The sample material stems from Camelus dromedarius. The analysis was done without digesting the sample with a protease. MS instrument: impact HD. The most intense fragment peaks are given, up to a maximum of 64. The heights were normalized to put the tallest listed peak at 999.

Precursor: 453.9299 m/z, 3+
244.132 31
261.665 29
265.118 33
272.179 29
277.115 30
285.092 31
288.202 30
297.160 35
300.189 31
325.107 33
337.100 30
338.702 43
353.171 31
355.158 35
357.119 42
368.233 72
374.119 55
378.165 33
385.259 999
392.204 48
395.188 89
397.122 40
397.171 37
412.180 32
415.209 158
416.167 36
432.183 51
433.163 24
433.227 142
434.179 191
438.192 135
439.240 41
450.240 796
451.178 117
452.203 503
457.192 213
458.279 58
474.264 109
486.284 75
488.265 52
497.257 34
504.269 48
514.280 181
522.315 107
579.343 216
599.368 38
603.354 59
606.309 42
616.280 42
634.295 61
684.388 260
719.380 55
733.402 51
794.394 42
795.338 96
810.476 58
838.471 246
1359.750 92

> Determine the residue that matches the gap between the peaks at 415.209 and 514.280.
The gap is 99.071, which matches valine (V), residue mass 99.068.

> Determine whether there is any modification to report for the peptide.
Yes, the peptide has cyclisation to pyroglutamate on the N-terminus.

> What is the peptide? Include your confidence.
[Gln->pyro-Glu]-QFRVIGPGHPIR (prob. 99%)

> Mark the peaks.
261.665 y4^2; 288.202 y2; 338.702 y6^2; 368.233 y3-17; 385.259 y3; 415.209 b3; 486.284 a4; 488.265 b9^2; 497.257 b4-17; 514.280 b4; 522.315 y4; 579.343 y5; 684.388 b6; 733.402 y7; 810.476 a8; 838.471 b8

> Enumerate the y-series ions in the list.
y2, y3, y4, y5, y6 and y7.